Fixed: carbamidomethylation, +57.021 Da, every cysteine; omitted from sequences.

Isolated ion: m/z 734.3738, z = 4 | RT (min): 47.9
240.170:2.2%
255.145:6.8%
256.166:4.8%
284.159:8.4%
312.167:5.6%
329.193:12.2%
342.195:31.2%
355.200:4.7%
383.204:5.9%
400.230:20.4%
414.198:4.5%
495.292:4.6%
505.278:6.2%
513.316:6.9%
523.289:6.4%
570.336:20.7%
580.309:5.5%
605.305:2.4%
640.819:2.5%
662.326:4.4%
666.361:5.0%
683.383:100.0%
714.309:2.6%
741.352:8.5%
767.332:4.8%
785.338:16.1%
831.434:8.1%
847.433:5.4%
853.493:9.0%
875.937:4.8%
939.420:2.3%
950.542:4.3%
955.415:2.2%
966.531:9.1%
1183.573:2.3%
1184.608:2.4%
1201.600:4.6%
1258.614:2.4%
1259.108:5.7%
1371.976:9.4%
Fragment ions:
329.193	y3
400.230	y4
513.316	y5
570.336	y6
683.383	y7
342.195	y7++
853.493	y9
966.531	y10
875.937	y19++
523.289	b6
580.309	b7
831.434	b10
1184.608	b14
255.145	y2-NH3
312.167	y3-NH3
383.204	y4-NH3
666.361	y7-NH3
505.278	b6-H2O
1259.108	b29-H2O++
495.292	a6
284.159	P[Oxidation]GL internal
355.200	AP[Oxidation]GL internal
414.198	P[Oxidation]GDK internal
Potential peptides:
1. GPTGPIGPPGPAGQP[Oxidation]GDKGEGGAP[Oxidation]GLP[Oxidation]GIAGPR | very low
Precursor neutral mass: 2933.466 Da

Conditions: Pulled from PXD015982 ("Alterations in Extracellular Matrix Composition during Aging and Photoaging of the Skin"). Species sampled: Homo sapiens. Cryo-milled skin was extracted step-wise into a cellular fraction (NaCl/CHAPS), a soluble ECM fraction (chaotrope) and an insoluble ECM fraction (CNBr digest). Each fraction was digested by FASP with trypsin and analysed by nanoLC C18 120-min gradient on an LTQ Orbitrap Velos with top-20 CID. Conditions of this sample: material: skin, inner arm (sun-protected); extract: insoluble ECM fraction (CNBr digest). Digestion: trypsin. The measurements were made on LTQ Orbitrap Velos.